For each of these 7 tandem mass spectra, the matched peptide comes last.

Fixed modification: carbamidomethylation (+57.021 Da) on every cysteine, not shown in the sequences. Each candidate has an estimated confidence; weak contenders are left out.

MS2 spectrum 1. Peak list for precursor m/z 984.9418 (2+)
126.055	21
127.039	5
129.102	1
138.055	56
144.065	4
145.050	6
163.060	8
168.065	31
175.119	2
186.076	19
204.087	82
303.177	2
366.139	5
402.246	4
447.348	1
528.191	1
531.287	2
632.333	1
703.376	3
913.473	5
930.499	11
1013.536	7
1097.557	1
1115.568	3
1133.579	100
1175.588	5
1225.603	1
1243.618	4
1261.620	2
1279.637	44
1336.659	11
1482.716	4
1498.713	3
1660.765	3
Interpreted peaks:
ion	m/z
y(1)	175.119
y(3)	303.177
y(4)	402.246
y(5)	531.287
y(6)	632.333
y(7)	703.376
oxonium HexNAc fragment	138.055
oxonium HexNAc fragment	144.065
oxonium HexNAc-2H2O	168.065
oxonium HexNAc-H2O	186.076
oxonium HexNAc	204.087
oxonium HexHexNAc	366.139
oxonium Hex2HexNAc	528.191
Y0	930.499
Y1	1133.579
Y1+Fuc	1279.637
Y2	1336.659
Y2+Fuc	1482.716
Y3	1498.713
Y4	1660.765
Best hit: LN(HexNAc2Hex3Fuc1)ATEVGAR
Confidence: highly likely
Formula: C78H133N15O43; Explained intensity: 84%

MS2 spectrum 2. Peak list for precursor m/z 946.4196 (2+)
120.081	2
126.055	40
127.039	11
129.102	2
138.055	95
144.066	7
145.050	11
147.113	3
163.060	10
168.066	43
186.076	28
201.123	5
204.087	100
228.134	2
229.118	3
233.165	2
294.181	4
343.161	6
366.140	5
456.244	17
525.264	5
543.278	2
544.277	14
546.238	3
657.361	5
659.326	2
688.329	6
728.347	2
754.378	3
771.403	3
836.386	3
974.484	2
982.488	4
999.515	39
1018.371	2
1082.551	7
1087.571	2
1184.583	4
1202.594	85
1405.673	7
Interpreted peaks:
ion	m/z
y(1)	147.113
y(2)	294.181
y(4)	544.277
y(5)	657.361
y(6)	771.403
b(2)	229.118
b(3)	343.161
b(4)	456.244
b(5)	543.278
y(1)-H2O	129.102
y(6)-NH3	754.378
b(5)-H2O	525.264
b(6)-H2O	688.329
b(7)-NH3	836.386
a(2)	201.123
oxonium HexNAc fragment	138.055
oxonium HexNAc fragment	144.066
oxonium HexNAc-2H2O	168.066
oxonium HexNAc-H2O	186.076
oxonium HexNAc	204.087
oxonium HexHexNAc	366.140
Y0	999.515
Y1	1202.594
Y2	1405.673
internal IN	228.134
imm F	120.081
Best hit: DIN(HexNAc2Hex3)LSYFK
Confidence: highly likely
Formula: C81H126N12O39; Explained intensity: 83%

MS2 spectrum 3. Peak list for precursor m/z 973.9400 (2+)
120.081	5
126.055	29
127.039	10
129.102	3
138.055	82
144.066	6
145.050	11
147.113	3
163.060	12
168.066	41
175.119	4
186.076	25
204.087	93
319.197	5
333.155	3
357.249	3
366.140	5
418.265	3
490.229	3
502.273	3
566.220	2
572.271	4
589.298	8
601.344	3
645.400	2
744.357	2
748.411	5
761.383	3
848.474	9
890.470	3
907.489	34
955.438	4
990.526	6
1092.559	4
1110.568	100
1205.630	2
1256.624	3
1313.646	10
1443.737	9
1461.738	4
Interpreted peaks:
ion	m/z
y(1)	147.113
y(3)	319.197
y(4)	418.265
b(4)	490.229
b(5)	589.298
b(7)	761.383
y(1)-H2O	129.102
b(5)-NH3	572.271
b(7)-NH3	744.357
oxonium HexNAc fragment	138.055
oxonium HexNAc fragment	144.066
oxonium HexNAc-2H2O	168.066
oxonium HexNAc-H2O	186.076
oxonium HexNAc	204.087
oxonium HexHexNAc	366.140
Y0	907.489
Y1	1110.568
Y1+Fuc	1256.624
Y2	1313.646
imm F	120.081
Best hit: FDIN(HexNAc2Hex3Fuc1)VTAK with an M+1 precursor
Confidence: highly likely
Formula: C81H132N12O42; Explained intensity: 77%

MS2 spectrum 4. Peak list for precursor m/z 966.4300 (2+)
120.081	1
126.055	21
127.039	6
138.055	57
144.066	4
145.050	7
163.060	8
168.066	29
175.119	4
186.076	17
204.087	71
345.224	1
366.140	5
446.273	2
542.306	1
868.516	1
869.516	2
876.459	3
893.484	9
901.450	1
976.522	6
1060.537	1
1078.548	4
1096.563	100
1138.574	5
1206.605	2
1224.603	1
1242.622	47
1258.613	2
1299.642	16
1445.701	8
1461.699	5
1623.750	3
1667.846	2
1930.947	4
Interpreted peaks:
ion	m/z
y(1)	175.119
y(3)	345.224
y(4)	446.273
oxonium HexNAc fragment	138.055
oxonium HexNAc fragment	144.066
oxonium HexNAc-2H2O	168.066
oxonium HexNAc-H2O	186.076
oxonium HexNAc	204.087
oxonium HexHexNAc	366.140
Y0	893.484
Y1	1096.563
Y1+Fuc	1242.622
Y2	1299.642
Y2+Fuc	1445.701
Y3	1461.699
Y4	1623.750
imm F	120.081
Best hit: FSN(HexNAc2Hex3Fuc1)VTAVR
Confidence: highly likely
Formula: C79H130N14O41; Explained intensity: 83%

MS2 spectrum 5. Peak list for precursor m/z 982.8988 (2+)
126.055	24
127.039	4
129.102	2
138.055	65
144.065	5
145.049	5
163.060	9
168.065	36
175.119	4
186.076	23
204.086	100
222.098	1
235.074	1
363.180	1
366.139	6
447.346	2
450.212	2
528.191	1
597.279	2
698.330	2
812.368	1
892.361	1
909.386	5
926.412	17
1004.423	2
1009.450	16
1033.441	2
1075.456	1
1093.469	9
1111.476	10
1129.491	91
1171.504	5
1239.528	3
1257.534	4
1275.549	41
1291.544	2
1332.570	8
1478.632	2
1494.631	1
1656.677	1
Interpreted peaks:
ion	m/z
y(1)	175.119
y(3)	363.180
y(4)	450.212
y(5)	597.279
y(6)	698.330
y(7)	812.368
oxonium HexNAc fragment	138.055
oxonium HexNAc fragment	144.065
oxonium HexNAc-2H2O	168.065
oxonium HexNAc-H2O	186.076
oxonium HexNAc	204.086
oxonium HexHexNAc	366.139
oxonium Hex2HexNAc	528.191
Y0	926.412
Y1	1129.491
Y1+Fuc	1275.549
Y2	1332.570
Y2+Fuc	1478.632
Y3	1494.631
Y4	1656.677
Best hit: N(HexNAc2Hex3Fuc1)NTFSGMR
Confidence: highly likely
Formula: C77H125N15O42S; Explained intensity: 79%

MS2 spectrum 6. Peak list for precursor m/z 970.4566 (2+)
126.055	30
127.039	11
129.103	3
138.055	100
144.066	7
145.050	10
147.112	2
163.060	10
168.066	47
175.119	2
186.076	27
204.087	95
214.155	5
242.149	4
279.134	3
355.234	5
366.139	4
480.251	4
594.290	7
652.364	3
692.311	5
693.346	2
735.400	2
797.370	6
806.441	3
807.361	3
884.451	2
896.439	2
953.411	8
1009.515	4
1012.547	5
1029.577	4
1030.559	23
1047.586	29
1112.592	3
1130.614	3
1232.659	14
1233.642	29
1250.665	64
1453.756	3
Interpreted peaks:
ion	m/z
y(1)	147.112
y(4)	480.251
y(5)	594.290
y(7)	806.441
b(2)	242.149
b(3)	355.234
y(1)-H2O	129.103
b(6)-NH3	652.364
b(8)-NH3	884.451
a(2)	214.155
oxonium HexNAc fragment	138.055
oxonium HexNAc fragment	144.066
oxonium HexNAc-2H2O	168.066
oxonium HexNAc-H2O	186.076
oxonium HexNAc	204.087
oxonium HexHexNAc	366.139
Y0	1047.586
Y1	1250.665
Y2	1453.756
Best hit: QLLVN(HexNAc2Hex3)TTMK
Confidence: highly likely
Formula: C79H138N14O39S; Explained intensity: 70%

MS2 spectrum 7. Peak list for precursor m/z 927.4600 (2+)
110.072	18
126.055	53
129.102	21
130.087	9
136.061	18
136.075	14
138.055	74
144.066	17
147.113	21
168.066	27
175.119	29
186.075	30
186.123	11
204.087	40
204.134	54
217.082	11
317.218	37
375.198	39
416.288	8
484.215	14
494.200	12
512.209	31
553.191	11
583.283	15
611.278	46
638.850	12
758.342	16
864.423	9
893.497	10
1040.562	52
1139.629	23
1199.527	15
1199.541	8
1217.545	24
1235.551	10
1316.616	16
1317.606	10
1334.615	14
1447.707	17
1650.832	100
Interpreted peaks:
ion	m/z
y(1)	147.113
y(2)	204.134
y(3)	317.218
y(4)	416.288
y(9)	893.497
y(10)	1040.562
y(11)	1139.629
y(12)^2	638.850
b(2)	217.082
b(5)	512.209
b(6)	611.278
b(7)	758.342
b(12)	1235.551
b(13)	1334.615
b(14)	1447.707
y(1)-H2O	129.102
y(1)-NH3	130.087
y(2)-H2O	186.123
b(5)-H2O	494.200
b(12)-H2O	1217.545
b(13)-H2O	1316.616
a(5)	484.215
a(6)	583.283
oxonium HexNAc fragment	138.055
oxonium HexNAc fragment	144.066
oxonium HexNAc-2H2O	168.066
oxonium HexNAc-H2O	186.075
oxonium HexNAc	204.087
Y0	1650.832
imm H	110.072
Best hit: SEASHVFSTTSTVIGK plus O-linked sugar of composition HexNAc1 (+203.079 Da), site not determined
Confidence: highly likely

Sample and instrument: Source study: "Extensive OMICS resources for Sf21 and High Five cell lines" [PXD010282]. The study's record names Spodoptera frugiperda and Trichoplusia ni. The sample was digested using trypsin. These are deconvoluted peaks, so an ion of higher charge, the precursor included, can appear at its 1+ m/z.